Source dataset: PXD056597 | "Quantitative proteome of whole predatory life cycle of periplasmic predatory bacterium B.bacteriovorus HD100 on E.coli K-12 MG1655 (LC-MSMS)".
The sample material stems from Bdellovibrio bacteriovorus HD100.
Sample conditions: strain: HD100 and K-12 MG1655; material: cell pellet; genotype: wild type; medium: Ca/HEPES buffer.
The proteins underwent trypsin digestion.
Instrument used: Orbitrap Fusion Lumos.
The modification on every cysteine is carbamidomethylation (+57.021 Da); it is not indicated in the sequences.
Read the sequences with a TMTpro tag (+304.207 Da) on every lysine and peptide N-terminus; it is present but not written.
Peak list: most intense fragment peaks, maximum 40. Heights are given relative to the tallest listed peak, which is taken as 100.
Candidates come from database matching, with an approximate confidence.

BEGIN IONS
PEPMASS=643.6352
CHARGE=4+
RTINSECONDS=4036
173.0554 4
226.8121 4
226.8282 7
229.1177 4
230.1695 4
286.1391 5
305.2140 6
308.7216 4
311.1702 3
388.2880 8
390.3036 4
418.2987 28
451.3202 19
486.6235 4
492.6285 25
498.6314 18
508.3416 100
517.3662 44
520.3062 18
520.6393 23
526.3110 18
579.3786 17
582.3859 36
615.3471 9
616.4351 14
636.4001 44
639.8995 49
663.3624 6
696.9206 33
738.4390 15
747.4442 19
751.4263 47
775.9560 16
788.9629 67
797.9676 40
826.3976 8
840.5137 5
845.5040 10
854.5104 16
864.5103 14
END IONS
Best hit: IVVDKDNTTIIDGAGK
Assignment confidence: 99%
Modifications: only the fixed ones
Explained intensity: 79%
Bond coverage: 14 of 15
Protein match: Chaperonin GroEL (groEL, Q6MRI1)
Position in protein: 322-337
Residues the ladder does not order: D4-K5
Fragment matches: 173.06 = int. DG, 229.12 = int. ID, 286.14 = int. IDG, 305.21 = tag ion, 390.30 = a1, 418.30 = b1, 451.32 = y1, 508.34 = y2, 517.37 = b2, 579.38 = y3, 582.39 = b5 2+, 616.44 = b3, 636.40 = y4, 639.90 = b6 2+, 663.36 = int. DKD, 696.92 = b7 2+, 738.44 = b8-H2O 2+, 747.44 = b8 2+, 751.43 = y5, 788.96 = b9-H2O 2+, 797.97 = b9 2+, 845.50 = b10-H2O 2+, 854.51 = b10 2+, 864.51 = y6